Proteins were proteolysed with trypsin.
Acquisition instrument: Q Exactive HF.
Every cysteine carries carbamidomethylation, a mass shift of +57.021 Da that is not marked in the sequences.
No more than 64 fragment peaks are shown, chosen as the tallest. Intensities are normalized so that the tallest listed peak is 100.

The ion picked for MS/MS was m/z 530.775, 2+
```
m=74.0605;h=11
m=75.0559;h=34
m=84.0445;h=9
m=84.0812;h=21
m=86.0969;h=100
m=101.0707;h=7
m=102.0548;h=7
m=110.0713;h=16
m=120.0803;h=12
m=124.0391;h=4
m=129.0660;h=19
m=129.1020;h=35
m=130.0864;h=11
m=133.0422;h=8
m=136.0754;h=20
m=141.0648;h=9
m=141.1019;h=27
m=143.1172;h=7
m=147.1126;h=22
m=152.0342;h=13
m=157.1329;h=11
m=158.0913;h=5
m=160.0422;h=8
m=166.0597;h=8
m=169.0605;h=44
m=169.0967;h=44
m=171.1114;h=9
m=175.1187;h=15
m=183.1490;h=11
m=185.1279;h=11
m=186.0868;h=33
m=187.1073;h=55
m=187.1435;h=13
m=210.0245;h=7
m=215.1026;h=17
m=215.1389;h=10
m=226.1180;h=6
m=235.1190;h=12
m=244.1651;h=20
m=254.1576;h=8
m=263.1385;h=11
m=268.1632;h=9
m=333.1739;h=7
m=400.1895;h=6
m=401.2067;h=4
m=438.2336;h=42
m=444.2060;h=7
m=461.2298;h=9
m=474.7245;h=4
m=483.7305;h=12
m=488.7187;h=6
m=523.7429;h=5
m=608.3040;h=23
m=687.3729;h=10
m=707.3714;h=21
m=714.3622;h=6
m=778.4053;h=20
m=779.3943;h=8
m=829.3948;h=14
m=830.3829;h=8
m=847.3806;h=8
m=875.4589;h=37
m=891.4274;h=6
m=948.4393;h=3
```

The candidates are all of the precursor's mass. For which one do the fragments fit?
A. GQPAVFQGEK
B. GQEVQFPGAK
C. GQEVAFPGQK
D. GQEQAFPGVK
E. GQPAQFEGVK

GQPAVFQGEK, choice A. For the b and y ions, the match counts are 9 for A, 4 for B, 4 for C, 4 for D and 6 for E.

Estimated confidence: very high, 99%
Annotation:
84.0445  immonium E-H2O
84.0812  immonium K-NH3
101.0707  immonium Q
102.0548  immonium E
120.0803  immonium F
129.1020  y1-H2O
130.0864  y1-NH3
147.1126  y1
158.0913  a2
169.0605  b2-NH3
186.0868  b2
268.1632  internal-PAV
333.1739  y3
438.2336  y8 2+
444.2060  y4-NH3
461.2298  y4
608.3040  y5
707.3714  y6
778.4053  y7
875.4589  y8